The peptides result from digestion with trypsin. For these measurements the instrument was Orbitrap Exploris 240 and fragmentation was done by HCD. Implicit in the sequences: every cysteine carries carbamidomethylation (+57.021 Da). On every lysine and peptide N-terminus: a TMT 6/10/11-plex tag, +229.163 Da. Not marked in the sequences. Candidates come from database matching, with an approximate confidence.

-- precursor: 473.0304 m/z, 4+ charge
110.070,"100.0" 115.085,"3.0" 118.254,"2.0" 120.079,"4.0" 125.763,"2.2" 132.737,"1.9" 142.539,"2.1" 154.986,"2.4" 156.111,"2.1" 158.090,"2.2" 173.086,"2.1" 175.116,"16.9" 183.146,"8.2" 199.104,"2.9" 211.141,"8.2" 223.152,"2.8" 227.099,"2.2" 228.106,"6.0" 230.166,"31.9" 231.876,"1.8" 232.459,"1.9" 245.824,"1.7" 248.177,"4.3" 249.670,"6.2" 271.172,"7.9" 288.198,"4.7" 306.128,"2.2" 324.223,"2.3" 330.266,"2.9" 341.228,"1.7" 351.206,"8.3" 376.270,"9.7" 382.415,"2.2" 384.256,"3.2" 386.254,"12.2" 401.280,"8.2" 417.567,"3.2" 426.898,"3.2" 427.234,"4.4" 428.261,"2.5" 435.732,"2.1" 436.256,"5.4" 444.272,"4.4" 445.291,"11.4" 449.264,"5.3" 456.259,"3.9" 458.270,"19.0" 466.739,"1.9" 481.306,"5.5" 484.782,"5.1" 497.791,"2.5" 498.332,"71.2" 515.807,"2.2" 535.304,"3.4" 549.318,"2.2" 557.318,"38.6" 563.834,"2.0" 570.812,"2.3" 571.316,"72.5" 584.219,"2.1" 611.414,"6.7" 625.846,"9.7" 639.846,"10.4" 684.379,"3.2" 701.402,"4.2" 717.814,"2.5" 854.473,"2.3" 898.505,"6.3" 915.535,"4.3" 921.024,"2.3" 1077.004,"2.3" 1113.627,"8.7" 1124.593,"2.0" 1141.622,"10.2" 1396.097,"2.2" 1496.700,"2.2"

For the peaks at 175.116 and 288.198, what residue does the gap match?
The difference is 113.082, which corresponds to leucine or isoleucine (L/I), residue mass 113.084.

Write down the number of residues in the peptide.
A total of 14 residues.

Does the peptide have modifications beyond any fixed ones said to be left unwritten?
No, none.

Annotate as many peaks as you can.
110.070 (imm. H), 158.090 (y1-NH3), 175.116 (y1), 183.146 (int. LP-CO), 199.104 (int. TP), 211.141 (int. LP), 227.099 (int. PE), 230.166 (whole tag), 249.670 (y4 2+), 271.172 (y2-NH3), 288.198 (y2), 324.223 (int. LPL), 351.206 (b4 2+), 384.256 (y3-NH3), 401.280 (y3), 426.898 (b9 3+), 427.234 (b9 3+ M+1), 449.264 (b6-H2O 2+), 458.270 (b6 2+), 481.306 (y4-NH3), 497.791 (b7-H2O 2+), 498.332 (y4), 571.316 (b8 2+), 611.414 (y5), 639.846 (b9 2+), 684.379 (b4-NH3), 701.402 (b4), 898.505 (b6-NH3), 915.535 (b6), 1113.627 (a8), 1124.593 (b8-NH3), 1141.622 (b8)

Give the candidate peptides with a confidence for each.
SLRDLTPEHLPLLR (confidence 0.99)

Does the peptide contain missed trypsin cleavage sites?
Yes, 1; the enzyme did not cut after R3.

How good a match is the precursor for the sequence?
The m/z calculates to 473.0347, so the error is -9.1 ppm.